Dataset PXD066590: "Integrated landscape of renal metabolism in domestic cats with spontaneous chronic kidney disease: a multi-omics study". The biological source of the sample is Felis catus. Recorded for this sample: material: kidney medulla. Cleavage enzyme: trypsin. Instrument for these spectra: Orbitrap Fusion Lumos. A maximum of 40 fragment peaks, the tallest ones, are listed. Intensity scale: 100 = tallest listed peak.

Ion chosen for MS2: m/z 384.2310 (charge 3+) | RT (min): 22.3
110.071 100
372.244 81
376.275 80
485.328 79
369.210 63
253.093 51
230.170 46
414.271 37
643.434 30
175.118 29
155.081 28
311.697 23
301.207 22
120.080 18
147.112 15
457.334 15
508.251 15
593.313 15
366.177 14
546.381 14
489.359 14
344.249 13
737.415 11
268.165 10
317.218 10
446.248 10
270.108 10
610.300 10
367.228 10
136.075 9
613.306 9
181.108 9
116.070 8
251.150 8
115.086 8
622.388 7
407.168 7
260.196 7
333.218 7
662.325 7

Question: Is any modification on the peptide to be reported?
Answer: Yes. Modification(s): a TMT 6/10/11-plex tag on K9.

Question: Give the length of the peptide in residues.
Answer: The peptide has 9 residues.

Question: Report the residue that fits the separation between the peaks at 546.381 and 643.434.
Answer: That is a gap of 97.053, so it matches proline (P) (residue mass 97.053).

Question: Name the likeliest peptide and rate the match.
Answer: AAIHDPGLK[TMT6plex], confident, 98%

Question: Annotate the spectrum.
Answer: 376.275 -> y1+; 489.359 -> y2+; 546.381 -> y3+; 643.434 -> y4+; 508.251 -> b5+; 662.325 -> b7+; 115.086 -> a2+; 268.165 -> internal PGL; 270.108 -> internal DPG; 366.177 -> internal IHD; 407.168 -> internal HDPG; 110.071 -> immonium H; 230.170 -> cleaved tag

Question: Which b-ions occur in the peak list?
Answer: b5 and b7.